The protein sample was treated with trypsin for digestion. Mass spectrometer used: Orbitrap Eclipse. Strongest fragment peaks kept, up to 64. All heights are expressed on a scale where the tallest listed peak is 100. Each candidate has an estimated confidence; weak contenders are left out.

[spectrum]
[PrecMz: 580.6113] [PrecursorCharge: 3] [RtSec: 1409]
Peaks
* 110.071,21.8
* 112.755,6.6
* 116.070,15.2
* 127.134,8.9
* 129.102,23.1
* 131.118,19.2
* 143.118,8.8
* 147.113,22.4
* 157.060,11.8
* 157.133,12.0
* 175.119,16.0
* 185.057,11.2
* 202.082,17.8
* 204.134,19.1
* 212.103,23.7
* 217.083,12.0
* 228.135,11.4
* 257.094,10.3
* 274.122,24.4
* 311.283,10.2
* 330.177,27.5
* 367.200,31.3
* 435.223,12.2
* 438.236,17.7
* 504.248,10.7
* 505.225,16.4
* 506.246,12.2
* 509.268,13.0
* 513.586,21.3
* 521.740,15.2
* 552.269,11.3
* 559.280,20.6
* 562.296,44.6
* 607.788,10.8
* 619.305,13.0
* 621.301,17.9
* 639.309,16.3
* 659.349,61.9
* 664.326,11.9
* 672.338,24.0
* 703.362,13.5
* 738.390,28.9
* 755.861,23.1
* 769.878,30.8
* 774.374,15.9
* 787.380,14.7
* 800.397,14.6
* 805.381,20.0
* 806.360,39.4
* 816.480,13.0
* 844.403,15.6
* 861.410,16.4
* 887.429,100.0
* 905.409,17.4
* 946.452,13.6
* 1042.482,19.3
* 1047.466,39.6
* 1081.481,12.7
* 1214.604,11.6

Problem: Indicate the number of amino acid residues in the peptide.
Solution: Number of residues: 16.

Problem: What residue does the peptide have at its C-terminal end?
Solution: K = lysine.

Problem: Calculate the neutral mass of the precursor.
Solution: It comes to 1738.812 Da, via (m/z − 1.00728) × 3.

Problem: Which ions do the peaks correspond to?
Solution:
- y1 +K, 147.11
- y4 +DQD, 505.23
- y7 +TAE, 806.36
- y8 +V, 905.41
- y9 +H, 1042.48
- y9++, 521.74
- y11++ +TA, 607.79
- y12++ +L, 664.33
- y14++ +PN, 769.88
- y14+++, 513.59
- b2 +SN, 202.08
- y1-H2O, 129.10
- b2-NH3, 185.06
- b10-H2O++, 509.27
- immonium H, 110.07

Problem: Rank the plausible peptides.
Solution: {"SNPNLTAHVTAEDQDK": 0.99}